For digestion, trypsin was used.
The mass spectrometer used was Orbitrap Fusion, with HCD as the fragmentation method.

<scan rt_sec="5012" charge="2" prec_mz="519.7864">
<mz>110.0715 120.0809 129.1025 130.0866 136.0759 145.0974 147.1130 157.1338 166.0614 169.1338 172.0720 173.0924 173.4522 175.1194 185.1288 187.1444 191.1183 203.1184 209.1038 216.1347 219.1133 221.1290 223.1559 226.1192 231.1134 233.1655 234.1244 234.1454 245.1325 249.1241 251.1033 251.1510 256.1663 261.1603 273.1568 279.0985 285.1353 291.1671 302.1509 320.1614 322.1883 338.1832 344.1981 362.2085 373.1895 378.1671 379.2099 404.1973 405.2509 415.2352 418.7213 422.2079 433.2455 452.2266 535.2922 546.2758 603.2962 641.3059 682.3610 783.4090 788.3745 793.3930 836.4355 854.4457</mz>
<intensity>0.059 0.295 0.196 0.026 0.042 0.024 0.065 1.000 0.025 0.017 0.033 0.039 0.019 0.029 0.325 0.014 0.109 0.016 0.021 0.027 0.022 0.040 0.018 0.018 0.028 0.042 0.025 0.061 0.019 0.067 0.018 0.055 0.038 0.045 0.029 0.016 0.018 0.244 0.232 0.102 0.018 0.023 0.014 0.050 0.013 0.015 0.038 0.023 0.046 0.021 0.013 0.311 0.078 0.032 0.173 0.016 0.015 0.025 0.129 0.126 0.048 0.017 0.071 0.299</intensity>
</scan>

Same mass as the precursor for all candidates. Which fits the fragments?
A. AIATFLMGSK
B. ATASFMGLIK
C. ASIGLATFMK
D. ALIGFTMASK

A, sequence AIATFLMGSK. Matched b and y ion counts: 10 for A, 2 for B, 1 for C and 4 for D.

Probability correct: 99%
Fragment ions: imm. F 120.0809 | y1-H2O+ 129.1025 | y1-NH3+ 130.0866 | internal-AT-CO 145.0974 | y1+ 147.1130 | a2+ 157.1338 | internal-AT 173.0924 | b2+ 185.1288 | y2-H2O+ 216.1347 | internal-TF-CO 221.1290 | internal-TF-H2O 231.1134 | internal-FL-CO 233.1655 | y2+ 234.1454 | internal-LM 245.1325 | internal-TF 249.1241 | b3+ 256.1663 | internal-FL 261.1603 | y3-H2O+ 273.1568 | y3+ 291.1671 | internal-ATF-H2O 302.1509 | internal-ATF 320.1614 | internal-TFL-H2O 344.1981 | internal-TFL 362.2085 | y4-H2O+ 404.1973 | y8-H2O++ 418.7213 | y4+ 422.2079 | internal-IATF 433.2455 | y5+ 535.2922 | y6+ 682.3610 | y7+ 783.4090 | y8-H2O+ 836.4355 | y8+ 854.4457